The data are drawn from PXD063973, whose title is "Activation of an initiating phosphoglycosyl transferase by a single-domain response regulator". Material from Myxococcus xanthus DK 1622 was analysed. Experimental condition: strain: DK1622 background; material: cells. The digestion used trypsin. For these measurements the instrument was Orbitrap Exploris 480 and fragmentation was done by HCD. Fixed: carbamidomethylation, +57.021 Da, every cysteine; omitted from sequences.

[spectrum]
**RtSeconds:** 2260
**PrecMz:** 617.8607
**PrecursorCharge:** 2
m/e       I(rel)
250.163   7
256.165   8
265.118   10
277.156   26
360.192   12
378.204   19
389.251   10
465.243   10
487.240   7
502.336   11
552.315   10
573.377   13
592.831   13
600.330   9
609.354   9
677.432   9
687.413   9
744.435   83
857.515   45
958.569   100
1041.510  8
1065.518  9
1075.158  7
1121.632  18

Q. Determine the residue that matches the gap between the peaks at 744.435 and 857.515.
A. The residue mass of leucine or isoleucine (L/I) is 113.084, which matches the gap of 113.080.

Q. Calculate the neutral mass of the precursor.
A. Using (m/z − 1.00728) × 2, the mass is 1233.707 Da.

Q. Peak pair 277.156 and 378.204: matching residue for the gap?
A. Here the gap is 101.048, a match for threonine (T) with its residue mass of 101.048.

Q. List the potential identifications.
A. IYTLGNALLTR 99%

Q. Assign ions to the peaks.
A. 958.569 [y9+]; 744.435 [y7+]; 857.515 [y8+]; 277.156 [b2+]; 378.204 [b3+]; 1121.632 [y10+]; 573.377 [y5+]; 360.192 [b3-H2O+]; 502.336 [y4+]; 265.118 [internal YT]; 552.315 [y10-H2O++]; 389.251 [y3+]; 687.413 [y6+]; 609.354 [parent-NH3++]

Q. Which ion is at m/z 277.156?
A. Ion: b2+. m/z: 277.156. Corresponds to the first 2 residues (IY), charge 1+.

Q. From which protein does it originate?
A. Tetratricopeptide repeat protein (MXAN_3218, Q1D7F6), residues 116 to 126.